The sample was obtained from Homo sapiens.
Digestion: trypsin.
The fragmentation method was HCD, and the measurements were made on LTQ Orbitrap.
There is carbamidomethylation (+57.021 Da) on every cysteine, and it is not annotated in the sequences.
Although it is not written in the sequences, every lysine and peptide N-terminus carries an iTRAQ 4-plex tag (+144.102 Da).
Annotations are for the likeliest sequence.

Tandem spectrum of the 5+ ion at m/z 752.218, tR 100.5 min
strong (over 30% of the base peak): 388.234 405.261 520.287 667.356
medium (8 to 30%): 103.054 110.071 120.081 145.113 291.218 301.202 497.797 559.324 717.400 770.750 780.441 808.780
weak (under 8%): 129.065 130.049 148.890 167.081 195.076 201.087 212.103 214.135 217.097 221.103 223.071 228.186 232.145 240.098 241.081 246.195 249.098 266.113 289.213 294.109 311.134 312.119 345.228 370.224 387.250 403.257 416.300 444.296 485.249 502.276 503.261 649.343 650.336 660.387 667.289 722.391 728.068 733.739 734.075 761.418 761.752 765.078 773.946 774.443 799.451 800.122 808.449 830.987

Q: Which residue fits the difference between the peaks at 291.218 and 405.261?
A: A residue mass of 114.043, that of asparagine (N), matches the observed gap of 114.043.

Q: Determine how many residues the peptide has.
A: The peptide is 28 residues long.

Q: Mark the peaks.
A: [(110.07, "immonium H"), (120.08, "immonium F"), (201.09, "internal EA"), (212.10, "internal PN"), (232.15, "b1"), (291.22, "y1"), (345.23, "b2"), (387.25, "y2-H2O"), (388.23, "y2-NH3"), (405.26, "y2"), (416.30, "a3"), (444.30, "b3"), (497.80, "b6++"), (502.28, "y3-H2O"), (503.26, "y3-NH3"), (520.29, "y3"), (559.32, "b4"), (649.34, "y4-H2O"), (650.34, "y4-NH3"), (667.36, "y4"), (717.40, "b10++"), (722.39, "b5"), (728.07, "b16+++"), (770.75, "b17+++"), (773.95, "b11++"), (780.44, "y5"), (808.45, "b18+++"), (808.78, "b18+++ iso1")]

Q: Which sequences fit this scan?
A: SIVDYKPNLDLLEQQHQLIQEALIFDNK
Confidence: 0.99

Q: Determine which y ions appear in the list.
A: y1, y2, y3, y4 and y5.

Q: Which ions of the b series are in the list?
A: b1, b2, b3, b4, b5, b6, b10, b11, b16, b17 and b18.

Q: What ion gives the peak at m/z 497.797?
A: At m/z 497.797: b6++, corresponding to the first 6 residues (SIVDYK), charge 2+.

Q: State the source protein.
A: Alpha-actinin-4 (ACTN4, O43707), residues 696 to 723.